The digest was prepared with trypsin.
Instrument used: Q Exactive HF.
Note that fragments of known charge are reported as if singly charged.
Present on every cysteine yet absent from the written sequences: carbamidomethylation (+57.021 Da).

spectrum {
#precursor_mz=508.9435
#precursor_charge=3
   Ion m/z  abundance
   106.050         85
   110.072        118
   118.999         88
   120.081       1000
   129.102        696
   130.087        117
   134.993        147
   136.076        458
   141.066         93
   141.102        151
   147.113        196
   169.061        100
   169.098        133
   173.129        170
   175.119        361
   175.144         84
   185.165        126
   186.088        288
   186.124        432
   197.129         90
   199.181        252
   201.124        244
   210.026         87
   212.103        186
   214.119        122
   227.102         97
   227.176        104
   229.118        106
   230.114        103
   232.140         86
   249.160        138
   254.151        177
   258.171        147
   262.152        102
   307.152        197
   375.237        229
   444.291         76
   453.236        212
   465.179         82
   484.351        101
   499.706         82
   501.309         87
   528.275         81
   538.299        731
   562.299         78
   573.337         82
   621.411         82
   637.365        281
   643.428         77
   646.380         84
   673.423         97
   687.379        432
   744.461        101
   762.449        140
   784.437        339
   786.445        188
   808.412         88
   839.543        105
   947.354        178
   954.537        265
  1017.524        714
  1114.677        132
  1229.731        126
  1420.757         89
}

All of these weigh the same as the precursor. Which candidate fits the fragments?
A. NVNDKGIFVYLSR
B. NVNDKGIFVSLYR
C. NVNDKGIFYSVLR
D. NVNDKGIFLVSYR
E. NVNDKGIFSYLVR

The answer is A, NVNDKGIFVYLSR. Matching b and y ions: 8 for A, 6 for B, 5 for C, 5 for D and 5 for E.

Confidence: 99%
Explained peaks: 175.119 -> y1, 262.152 -> y2, 375.237 -> y3, 538.299 -> y4, 637.365 -> y5, 784.437 -> y6, 954.537 -> y8, 214.119 -> b2, 186.124 -> a2, 120.081 -> imm. F, 136.076 -> imm. Y